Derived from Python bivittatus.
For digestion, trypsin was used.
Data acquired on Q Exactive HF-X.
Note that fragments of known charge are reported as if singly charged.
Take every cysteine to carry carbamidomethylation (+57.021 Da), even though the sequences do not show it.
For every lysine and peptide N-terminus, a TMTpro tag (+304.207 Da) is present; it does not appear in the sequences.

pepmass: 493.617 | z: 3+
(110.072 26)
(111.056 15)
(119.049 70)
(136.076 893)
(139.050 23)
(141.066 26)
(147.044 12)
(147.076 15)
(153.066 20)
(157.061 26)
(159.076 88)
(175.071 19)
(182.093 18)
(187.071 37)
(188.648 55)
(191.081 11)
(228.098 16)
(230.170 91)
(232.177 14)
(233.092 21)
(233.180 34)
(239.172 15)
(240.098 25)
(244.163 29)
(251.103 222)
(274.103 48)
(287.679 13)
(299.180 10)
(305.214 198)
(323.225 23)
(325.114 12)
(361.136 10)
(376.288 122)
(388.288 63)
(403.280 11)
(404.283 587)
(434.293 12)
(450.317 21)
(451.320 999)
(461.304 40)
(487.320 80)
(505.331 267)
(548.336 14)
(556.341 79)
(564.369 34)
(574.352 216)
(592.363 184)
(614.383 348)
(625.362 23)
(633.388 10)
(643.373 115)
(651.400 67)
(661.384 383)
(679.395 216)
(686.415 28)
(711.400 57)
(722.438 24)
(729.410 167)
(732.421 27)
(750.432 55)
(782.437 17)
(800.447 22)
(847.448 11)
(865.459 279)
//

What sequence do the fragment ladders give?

The precursor appears at m/z 493.617 with charge 3+; its neutral mass is 1477.829 Da.

The y-ion series, read from the C-terminus, with a start of 19.018 (water plus a proton):
y1 451.320: +432.302 = K(+304.21)
y2 614.383: +163.063 = Y
y3 729.410: +115.027 = D
y4 800.447: +71.037 = A
Remaining mass between the last y ion and MH+: 678.39 = an unread stretch

b ions in order from the N-terminus, measured from a proton (1.007):
b1 404.283: +403.276 = V with the terminal +304.21
b2 505.331: +101.048 = T
b3 592.363: +87.032 = S
b4 679.395: +87.032 = S
b5 750.432: +71.037 = A
b6 865.459: +115.027 = D
MH+ less water exceeds the last b ion by 595.37, corresponding to a gap (could be K(+304.21) + Y, in either order)

With a calculated mass of 1477.827 Da, VTSSADYK is the matched peptide.

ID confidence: 0.99
Assignments: 451.320 (y1), 136.076 (Imm-Y), 404.283 (b1), 661.384 (b4-H2O), 614.383 (y2), 865.459 (b6), 505.331 (b2), 574.352 (b3-H2O), 679.395 (b4), 305.214 (whole tag), 592.363 (b3), 729.410 (y3), 376.288 (a1), 159.076 (internal SA), 487.320 (b2-H2O), 651.400 (a4), 711.400 (y3-H2O), 750.432 (b5), 274.103 (internal SAD), 187.071 (internal AD), 564.369 (a3), 732.421 (b5-H2O), 141.066 (internal SA-H2O), 157.061 (internal SS-H2O), 722.438 (a5), 800.447 (y4), 175.071 (internal SS), 782.437 (y4-H2O), 147.076 (internal SS-CO), 434.293 (y1-NH3), 847.448 (b6-H2O), 361.136 (internal SSAD), 299.180 (y2-NH3^2)